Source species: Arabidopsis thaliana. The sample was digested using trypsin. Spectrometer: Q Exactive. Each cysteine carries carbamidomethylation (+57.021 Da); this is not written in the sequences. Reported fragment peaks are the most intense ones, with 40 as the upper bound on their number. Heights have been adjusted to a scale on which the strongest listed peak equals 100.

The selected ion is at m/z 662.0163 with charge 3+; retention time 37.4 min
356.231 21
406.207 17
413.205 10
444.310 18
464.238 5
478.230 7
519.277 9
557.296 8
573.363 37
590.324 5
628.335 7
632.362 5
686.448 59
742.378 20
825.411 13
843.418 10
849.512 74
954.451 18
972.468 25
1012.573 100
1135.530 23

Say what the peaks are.
573.363 [y5], 686.448 [y6 +I], 849.512 [y7 +Y], 1012.573 [y8 +Y], 557.296 [b5], 628.335 [b6 +A], 742.378 [b7 +N], 843.418 [b8 +T], 972.468 [b9 +E], 1135.530 [b10 +Y], 825.411 [b8-H2O], 954.451 [b9-H2O], 478.230 [b9-NH3++]

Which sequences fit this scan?
AKELDANTEYYIELLAK
Assignment confidence: 99%

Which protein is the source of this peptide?
ATP-dependent Clp protease proteolytic subunit-related protein 1, chloroplastic (CLPR1, Q9XJ35), residues 302 to 318 (not unique: other genes encoding it, 1).

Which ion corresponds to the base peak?
Peak at m/z 1012.573, assigned y8: the last 8 residues (YYIELLAK), charge 1+.

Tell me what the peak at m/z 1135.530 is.
At m/z 1135.530 the ion is b10, which denotes the first 10 residues (AKELDANTEY), charge 1+.

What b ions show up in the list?
b5, b6, b7, b8, b9 and b10.